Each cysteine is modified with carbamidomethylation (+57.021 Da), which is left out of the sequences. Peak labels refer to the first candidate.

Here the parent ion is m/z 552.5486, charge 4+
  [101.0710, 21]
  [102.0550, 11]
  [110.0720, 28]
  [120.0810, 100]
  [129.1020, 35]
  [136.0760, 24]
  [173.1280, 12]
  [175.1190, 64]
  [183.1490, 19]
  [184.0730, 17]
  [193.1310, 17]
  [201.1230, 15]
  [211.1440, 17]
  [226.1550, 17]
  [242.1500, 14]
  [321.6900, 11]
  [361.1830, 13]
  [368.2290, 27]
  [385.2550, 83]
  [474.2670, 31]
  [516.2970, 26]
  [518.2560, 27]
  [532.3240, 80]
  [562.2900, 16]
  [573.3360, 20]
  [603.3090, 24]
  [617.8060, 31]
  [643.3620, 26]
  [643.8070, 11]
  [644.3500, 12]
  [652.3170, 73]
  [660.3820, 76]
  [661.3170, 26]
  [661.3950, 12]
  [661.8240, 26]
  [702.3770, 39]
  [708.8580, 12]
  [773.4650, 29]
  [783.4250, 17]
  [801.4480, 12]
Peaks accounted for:
175.1190  y(1) +R
385.2550  y(3) +PI
193.1310  y(3)^2
532.3240  y(4) +F
660.3820  y(5) +Q
773.4650  y(6) +L
644.3500  y(11)^2
226.1550  b(2) +KP
783.4250  b(7)
518.2560  b(9)^2 +HD
617.8060  b(11)^2 +AQ
661.3170  b(12)^2 +S
368.2290  y(3)-NH3
643.3620  y(5)-NH3
652.3170  b(12)-H2O^2
708.8580  b(13)-H2O^2
173.1280  SL-CO internal
183.1490  PI-CO internal
201.1230  SL internal
211.1440  PI internal
242.1500  LQ internal
101.0710  imm Q
102.0550  imm E
110.0720  imm H
120.0810  imm F
661.8240  b(12)^2 13C
Plausible peptides:
#1 KPTDELVHDAQSLLQFPIR (99%)
Mods: none; Theoretical neutral mass: 2206.1746 Da; Bond coverage: 11 of 18; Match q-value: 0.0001; Protein match: CAP20-virulence factor (NCU03370, V5IN93); Position in protein: 104-122

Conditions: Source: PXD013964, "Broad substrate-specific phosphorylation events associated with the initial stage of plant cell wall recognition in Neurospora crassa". Material from Neurospora crassa was analysed. Proteins were digested with trypsin. The spectra were recorded on Q Exactive.